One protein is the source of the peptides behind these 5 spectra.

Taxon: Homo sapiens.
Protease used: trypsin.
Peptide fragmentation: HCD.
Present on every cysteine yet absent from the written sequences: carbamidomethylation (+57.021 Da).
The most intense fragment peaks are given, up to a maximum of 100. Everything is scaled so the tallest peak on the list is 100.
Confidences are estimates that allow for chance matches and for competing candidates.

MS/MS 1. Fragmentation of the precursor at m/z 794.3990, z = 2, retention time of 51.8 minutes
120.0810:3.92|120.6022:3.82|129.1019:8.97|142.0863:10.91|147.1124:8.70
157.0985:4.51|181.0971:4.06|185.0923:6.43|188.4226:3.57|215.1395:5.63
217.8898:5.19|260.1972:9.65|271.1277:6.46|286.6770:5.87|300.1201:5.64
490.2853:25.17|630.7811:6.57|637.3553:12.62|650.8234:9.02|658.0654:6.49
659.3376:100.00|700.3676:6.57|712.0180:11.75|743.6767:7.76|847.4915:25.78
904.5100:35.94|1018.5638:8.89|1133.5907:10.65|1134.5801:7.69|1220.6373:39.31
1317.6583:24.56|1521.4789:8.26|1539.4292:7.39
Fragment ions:
147.1124  y1+
260.1972  y2+
490.2853  y4+
637.3553  y5+
847.4915  y7+
904.5100  y8+
1018.5638  y9+
1133.5907  y10+
1220.6373  y11+
1317.6583  y12+
659.3376  y12++
142.0863  b1+
271.1277  b2+
129.1019  y1-H2O+
650.8234  y12-NH3++
157.0985  int(PS-CO)
185.0923  int(PS)
300.1201  int(PSD)
120.0810  imm(F)
ID: (+42.01)-VEPSDNGPLFTELK
Posterior probability: 0.99

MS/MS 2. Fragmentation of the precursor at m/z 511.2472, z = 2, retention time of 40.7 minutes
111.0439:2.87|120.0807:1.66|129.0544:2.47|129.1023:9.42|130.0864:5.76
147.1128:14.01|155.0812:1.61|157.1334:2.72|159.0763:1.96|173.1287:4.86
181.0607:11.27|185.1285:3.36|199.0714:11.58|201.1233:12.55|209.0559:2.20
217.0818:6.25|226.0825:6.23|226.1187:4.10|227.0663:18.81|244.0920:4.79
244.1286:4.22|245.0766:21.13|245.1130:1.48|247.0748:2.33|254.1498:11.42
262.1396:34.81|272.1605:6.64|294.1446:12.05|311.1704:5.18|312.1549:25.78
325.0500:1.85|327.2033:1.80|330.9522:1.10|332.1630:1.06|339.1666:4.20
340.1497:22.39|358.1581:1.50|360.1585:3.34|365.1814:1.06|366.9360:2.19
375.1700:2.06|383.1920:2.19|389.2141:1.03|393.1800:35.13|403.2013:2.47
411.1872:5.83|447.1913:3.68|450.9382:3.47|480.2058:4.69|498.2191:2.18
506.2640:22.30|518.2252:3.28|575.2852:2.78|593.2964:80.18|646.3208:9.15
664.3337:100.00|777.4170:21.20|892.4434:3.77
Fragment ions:
147.1128  y1+
262.1396  y2+
393.1800  y3+
506.2640  y4+
593.2964  y5+
664.3337  y6+
777.4170  y7+
389.2141  y7++
892.4434  y8+
245.0766  b2+
358.1581  b3+
129.1023  y1-H2O+
130.0864  y1-NH3+
244.1286  y2-H2O+
245.1130  y2-NH3+
375.1700  y3-H2O+
575.2852  y5-H2O+
646.3208  y6-H2O+
227.0663  b2-H2O+
340.1497  b3-H2O+
411.1872  b4-H2O+
498.2191  b5-H2O+
217.0818  a2+
157.1334  int(IA-CO)
159.0763  int(AS)
173.1287  int(SL-CO)
185.1285  int(IA)
201.1233  int(SL)
247.0748  int(MD)
254.1498  int(IAS-H2O)
272.1605  int(IAS)
332.1630  int(SLM)
360.1585  int(LMD)
403.2013  int(ASLM)
447.1913  int(SLMD)
ID: EN(+0.98)IASLMDK
Posterior probability: 0.99

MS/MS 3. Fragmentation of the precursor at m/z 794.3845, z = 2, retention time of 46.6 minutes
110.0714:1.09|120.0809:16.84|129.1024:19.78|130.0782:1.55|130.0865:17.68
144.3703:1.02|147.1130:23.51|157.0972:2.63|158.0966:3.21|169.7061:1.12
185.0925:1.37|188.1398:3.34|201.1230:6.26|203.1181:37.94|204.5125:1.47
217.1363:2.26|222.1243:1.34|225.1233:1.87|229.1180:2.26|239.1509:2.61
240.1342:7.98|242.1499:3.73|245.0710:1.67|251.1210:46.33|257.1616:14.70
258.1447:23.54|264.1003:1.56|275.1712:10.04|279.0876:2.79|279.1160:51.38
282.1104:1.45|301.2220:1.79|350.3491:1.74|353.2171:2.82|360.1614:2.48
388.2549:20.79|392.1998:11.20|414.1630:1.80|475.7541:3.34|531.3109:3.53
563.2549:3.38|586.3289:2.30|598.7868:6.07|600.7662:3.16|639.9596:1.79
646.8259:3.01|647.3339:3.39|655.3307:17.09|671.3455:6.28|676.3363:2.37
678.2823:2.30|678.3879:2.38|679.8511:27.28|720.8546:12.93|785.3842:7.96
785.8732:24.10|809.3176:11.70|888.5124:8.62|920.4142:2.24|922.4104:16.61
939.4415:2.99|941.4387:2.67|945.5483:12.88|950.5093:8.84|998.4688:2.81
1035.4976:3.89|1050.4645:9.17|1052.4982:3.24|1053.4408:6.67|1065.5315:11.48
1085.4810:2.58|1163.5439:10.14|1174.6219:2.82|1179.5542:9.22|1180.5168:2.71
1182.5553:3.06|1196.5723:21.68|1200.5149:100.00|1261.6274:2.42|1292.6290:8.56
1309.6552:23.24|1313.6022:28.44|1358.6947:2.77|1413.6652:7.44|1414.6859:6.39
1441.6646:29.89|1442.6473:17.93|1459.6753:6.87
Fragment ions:
147.1130  y1+
275.1712  y2+
388.2549  y3+
647.3339  y6+
950.5093  y8+
475.7541  y8++
1065.5315  y9+
1196.5723  y10+
598.7868  y10++
1309.6552  y11+
655.3307  y11++
720.8546  y12++
279.1160  b2+
392.1998  b3+
941.4387  b7+
998.4688  b8+
1085.4810  b9+
1200.5149  b10+
600.7662  b10++
1313.6022  b11+
1441.6646  b12+
129.1024  y1-H2O+
130.0865  y1-NH3+
257.1616  y2-H2O+
258.1447  y2-NH3+
1179.5542  y10-NH3+
1292.6290  y11-NH3+
646.8259  y11-NH3++
251.1210  a2+
1413.6652  a12+
785.3842  precursor-H2O++
785.8732  precursor-NH3++
201.1230  int(DL-CO)
229.1180  int(DL)
242.1499  int(LQ)
360.1614  int(IMD)
120.0809  imm(F)
ID: FMIMDRFGSDLQK
Posterior probability: 0.99

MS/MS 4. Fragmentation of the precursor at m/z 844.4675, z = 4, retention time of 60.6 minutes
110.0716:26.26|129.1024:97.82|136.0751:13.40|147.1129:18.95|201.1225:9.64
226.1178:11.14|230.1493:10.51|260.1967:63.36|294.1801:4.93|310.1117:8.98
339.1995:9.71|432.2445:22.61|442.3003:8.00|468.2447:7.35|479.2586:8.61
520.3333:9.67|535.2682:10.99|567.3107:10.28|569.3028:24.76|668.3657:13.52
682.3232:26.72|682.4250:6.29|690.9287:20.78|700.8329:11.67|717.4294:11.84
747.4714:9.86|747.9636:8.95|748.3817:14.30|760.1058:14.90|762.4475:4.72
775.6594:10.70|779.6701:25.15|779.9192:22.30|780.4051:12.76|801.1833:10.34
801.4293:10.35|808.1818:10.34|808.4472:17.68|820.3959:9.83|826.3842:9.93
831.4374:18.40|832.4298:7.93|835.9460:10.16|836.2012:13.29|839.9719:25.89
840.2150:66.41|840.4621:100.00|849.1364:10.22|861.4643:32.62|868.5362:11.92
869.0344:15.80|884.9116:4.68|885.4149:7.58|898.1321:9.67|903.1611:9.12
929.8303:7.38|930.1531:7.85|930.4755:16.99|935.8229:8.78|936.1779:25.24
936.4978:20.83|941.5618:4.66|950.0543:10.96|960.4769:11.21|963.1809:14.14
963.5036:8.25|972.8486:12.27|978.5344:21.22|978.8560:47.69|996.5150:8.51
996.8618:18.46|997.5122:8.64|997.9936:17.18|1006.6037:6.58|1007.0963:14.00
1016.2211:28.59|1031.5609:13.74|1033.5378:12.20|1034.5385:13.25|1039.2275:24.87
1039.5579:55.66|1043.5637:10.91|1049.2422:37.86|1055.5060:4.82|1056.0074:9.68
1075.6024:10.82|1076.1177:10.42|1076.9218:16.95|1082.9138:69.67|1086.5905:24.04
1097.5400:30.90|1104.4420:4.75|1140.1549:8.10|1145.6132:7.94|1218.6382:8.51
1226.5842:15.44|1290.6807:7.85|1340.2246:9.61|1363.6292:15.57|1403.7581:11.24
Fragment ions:
147.1129  y1+
260.1967  y2+
432.2445  y4+
569.3028  y5+
668.3657  y6+
831.4374  y7+
960.4769  y8+
1097.5400  y9+
1226.5842  y10+
1363.6292  y11+
682.3232  y11++
820.3959  y13++
884.9116  y14++
997.9936  y16++
1055.5060  y17++
898.1321  y22+++
935.8229  y23+++
978.5344  y24+++
1016.2211  y25+++
1049.2422  y26+++
1082.9138  y27+++
230.1493  b2+
442.3003  b4+
520.3333  b9++
690.9287  b12++
747.4714  b13++
868.5362  b15++
950.0543  b16++
1006.6037  b17++
760.1058  b19+++
903.1611  b22+++
1403.7581  b23++
936.1779  b23+++
1039.2275  b26+++
1076.9218  b27+++
129.1024  y1-H2O+
682.4250  b12-NH3++
941.5618  b16-NH3++
839.9719  precursor-H2O++++
840.2150  precursor-NH3++++
201.1225  int(TV)
310.1117  int(HGD)
110.0716  imm(H)
136.0751  imm(Y)
840.4621  precursor-NH3++++ isotope
869.0344  b15++ isotope
885.4149  y14++ isotope
1039.5579  b26+++ isotope
1056.0074  y17++ isotope
ID: KTVLQLSLRILDILEYIHEHEYVHGDIK
Posterior probability: 0.99

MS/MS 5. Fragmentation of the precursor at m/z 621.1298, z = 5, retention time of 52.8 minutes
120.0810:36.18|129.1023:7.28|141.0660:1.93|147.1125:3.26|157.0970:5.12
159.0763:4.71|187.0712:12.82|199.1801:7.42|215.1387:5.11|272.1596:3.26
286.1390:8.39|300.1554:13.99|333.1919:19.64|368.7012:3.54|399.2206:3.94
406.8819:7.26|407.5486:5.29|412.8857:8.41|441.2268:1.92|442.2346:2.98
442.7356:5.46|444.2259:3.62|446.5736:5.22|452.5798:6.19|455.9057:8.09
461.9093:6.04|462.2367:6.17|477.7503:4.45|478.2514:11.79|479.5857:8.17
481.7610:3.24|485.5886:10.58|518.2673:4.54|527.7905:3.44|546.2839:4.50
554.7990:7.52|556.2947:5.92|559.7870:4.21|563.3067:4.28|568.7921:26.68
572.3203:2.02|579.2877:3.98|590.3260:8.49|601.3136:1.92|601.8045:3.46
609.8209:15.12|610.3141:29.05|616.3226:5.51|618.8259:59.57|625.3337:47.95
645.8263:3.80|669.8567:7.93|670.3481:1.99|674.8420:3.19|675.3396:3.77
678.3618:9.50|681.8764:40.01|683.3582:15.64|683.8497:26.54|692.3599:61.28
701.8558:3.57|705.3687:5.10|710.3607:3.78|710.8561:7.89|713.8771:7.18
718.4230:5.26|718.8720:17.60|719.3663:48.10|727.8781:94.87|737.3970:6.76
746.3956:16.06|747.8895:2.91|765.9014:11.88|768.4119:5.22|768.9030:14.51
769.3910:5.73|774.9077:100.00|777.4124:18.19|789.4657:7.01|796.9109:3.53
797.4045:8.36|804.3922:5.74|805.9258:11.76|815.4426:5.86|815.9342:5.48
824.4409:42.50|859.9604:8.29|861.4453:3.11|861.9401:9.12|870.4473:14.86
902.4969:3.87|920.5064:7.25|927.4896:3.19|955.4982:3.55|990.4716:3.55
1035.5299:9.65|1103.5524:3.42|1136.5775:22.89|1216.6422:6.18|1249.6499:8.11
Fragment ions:
147.1125  y1+
333.1919  y2+
462.2367  y3+
590.3260  y4+
718.4230  y5+
789.4657  y6+
920.5064  y7+
1035.5299  y8+
518.2673  y8++
1136.5775  y9+
568.7921  y9++
1249.6499  y10+
625.3337  y10++
681.8764  y11++
746.3956  y12++
774.9077  y13++
824.4409  y14++
859.9604  y15++
554.7990  b10++
618.8259  b11++
412.8857  b11+++
692.3599  b12++
461.9093  b12+++
727.8781  b13++
485.5886  b13+++
777.4124  b14++
805.9258  b15++
870.4473  b16++
129.1023  y1-H2O+
444.2259  y3-H2O+
572.3203  y4-H2O+
902.4969  y7-H2O+
559.7870  y9-H2O++
616.3226  y10-H2O++
737.3970  y12-H2O++
765.9014  y13-H2O++
815.4426  y14-H2O++
815.9342  y14-NH3++
481.7610  b9-NH3++
546.2839  b10-NH3++
609.8209  b11-H2O++
610.3141  b11-NH3++
683.3582  b12-H2O++
683.8497  b12-NH3++
718.8720  b13-H2O++
719.3663  b13-NH3++
768.4119  b14-H2O++
768.9030  b14-NH3++
796.9109  b15-H2O++
797.4045  b15-NH3++
861.4453  b16-H2O++
141.0660  int(SA-H2O)
157.0970  int(VG)
159.0763  int(SA)
187.0712  int(GE)
215.1387  int(IT)
286.1390  int(VGE)
300.1554  int(GEI)
399.2206  int(VGEI)
120.0810  imm(F)
ID: QSSAKRHLAEQFAVGEIITDMAKKEWK
Posterior probability: 0.99

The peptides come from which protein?
Serine/threonine-protein kinase VRK1 (VRK1, Q99986).

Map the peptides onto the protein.
QSSAKRHLAEQFAVGEIITDMAKKEWK (12-38), VEPSDNGPLFTELK (72-85), FMIMDRFGSDLQK (128-140), KTVLQLSLRILDILEYIHEHEYVHGDIK (152-179), ENIASLMDK (280-288).

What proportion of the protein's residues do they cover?
Coverage by residue: 91 of 396 (23%).